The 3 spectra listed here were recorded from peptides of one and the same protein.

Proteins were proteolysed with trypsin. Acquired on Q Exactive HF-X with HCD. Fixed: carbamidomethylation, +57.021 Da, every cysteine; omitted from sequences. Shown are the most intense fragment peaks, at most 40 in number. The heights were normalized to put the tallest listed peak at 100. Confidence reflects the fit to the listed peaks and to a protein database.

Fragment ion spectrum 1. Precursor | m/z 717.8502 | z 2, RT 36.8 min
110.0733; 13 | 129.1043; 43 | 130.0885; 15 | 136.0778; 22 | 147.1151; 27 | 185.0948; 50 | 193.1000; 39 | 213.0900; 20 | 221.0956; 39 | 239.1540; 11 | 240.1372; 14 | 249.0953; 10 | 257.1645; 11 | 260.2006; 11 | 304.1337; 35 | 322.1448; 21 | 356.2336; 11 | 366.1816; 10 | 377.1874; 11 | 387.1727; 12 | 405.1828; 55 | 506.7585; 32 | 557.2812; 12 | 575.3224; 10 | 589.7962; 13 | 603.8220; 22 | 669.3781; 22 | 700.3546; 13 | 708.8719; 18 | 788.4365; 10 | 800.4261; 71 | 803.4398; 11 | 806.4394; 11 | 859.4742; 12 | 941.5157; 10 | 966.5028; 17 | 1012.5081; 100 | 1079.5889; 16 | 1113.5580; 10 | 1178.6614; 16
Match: GYTTPDPDEAQIK
Certainty: 99%
What each peak is: 129.1043 -> y1-H2O | 130.0885 -> y1-NH3 | 136.0778 -> Y immonium | 147.1151 -> y1 | 185.0948 -> internal PD-CO | 193.1000 -> a2 | 213.0900 -> internal PD | 221.0956 -> b2 | 260.2006 -> y2 | 304.1337 -> b3-H2O | 322.1448 -> b3 | 405.1828 -> b4-H2O | 506.7585 -> y9 2+ | 557.2812 -> y10 2+ | 800.4261 -> y7 | 1012.5081 -> y9 | 1113.5580 -> y10
Likely also present: KQVLYLDSNVQK, 2+, precursor 717.91. Ions: 257.1645 -> b2 | 356.2336 -> b3 | 575.3224 -> y5 | 803.4398 -> y7 | 966.5028 -> y8 | 1079.5889 -> y9 | 1178.6614 -> y10

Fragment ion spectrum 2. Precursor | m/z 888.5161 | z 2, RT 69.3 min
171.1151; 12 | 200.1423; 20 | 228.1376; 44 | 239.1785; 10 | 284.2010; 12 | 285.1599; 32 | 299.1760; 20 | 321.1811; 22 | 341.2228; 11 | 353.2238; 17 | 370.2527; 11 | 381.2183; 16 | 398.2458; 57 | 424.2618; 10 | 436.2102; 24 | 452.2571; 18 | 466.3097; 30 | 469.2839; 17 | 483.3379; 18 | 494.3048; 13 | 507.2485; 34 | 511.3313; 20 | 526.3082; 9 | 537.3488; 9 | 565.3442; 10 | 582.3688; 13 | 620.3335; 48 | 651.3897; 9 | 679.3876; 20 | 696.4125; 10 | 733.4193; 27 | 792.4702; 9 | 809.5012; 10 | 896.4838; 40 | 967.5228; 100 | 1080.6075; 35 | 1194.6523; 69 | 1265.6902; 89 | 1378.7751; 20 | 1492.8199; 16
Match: LGINLANIAYILADSSK
Certainty: 99%
What each peak is: 171.1151 -> b2 | 200.1423 -> internal IN-CO | 228.1376 -> internal IN | 284.2010 -> b3 | 285.1599 -> internal GIN | 299.1760 -> internal NLA | 321.1811 -> y3 | 341.2228 -> internal INL | 370.2527 -> a4 | 381.2183 -> b4-NH3 | 398.2458 -> b4 | 436.2102 -> y4 | 483.3379 -> a5 | 494.3048 -> b5-NH3 | 507.2485 -> y5 | 511.3313 -> b5 | 565.3442 -> b6-NH3 | 582.3688 -> b6 | 620.3335 -> y6 | 679.3876 -> b7-NH3 | 696.4125 -> b7 | 733.4193 -> y7 | 792.4702 -> b8-NH3 | 809.5012 -> b8 | 896.4838 -> y8 | 967.5228 -> y9 | 1080.6075 -> y10 | 1194.6523 -> y11 | 1265.6902 -> y12 | 1378.7751 -> y13 | 1492.8199 -> y14

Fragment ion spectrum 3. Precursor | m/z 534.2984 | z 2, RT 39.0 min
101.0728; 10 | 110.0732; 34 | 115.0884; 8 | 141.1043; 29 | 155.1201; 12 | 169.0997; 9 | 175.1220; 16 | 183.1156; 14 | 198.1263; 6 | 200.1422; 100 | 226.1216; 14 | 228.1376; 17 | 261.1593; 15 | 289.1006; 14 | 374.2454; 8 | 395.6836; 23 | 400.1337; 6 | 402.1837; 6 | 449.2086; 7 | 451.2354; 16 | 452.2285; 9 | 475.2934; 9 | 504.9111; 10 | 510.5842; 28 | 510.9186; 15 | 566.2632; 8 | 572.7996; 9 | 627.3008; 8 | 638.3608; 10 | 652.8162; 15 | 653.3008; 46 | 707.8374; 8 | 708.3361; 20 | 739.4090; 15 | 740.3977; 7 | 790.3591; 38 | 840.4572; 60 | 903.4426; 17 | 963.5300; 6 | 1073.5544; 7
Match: NITTYTIGGK
Certainty: 99%
What each peak is: 200.1422 -> a2 | 228.1376 -> b2 | 261.1593 -> y3 | 374.2454 -> y4 | 475.2934 -> y5 | 638.3608 -> y6 | 739.4090 -> y7 | 840.4572 -> y8
Likely also present: APQCAGIIHSDFER, 3+, precursor 534.26. Ions: 169.0997 -> b2 | 175.1220 -> y1 | 451.2354 -> y3 | 566.2632 -> y4 | 653.3008 -> y5 | 790.3591 -> y6 | 903.4426 -> y7 | 1073.5544 -> y9

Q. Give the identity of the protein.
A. DeoR/GlpR transcriptional regulator (fruR, A0A1D2KVH2, Brochothrix thermosphacta).

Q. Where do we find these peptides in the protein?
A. NITTYTIGGK (133-142), GYTTPDPDEAQIK (179-191), LGINLANIAYILADSSK (193-209).

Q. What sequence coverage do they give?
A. 16%, that is 40 of 248 residues.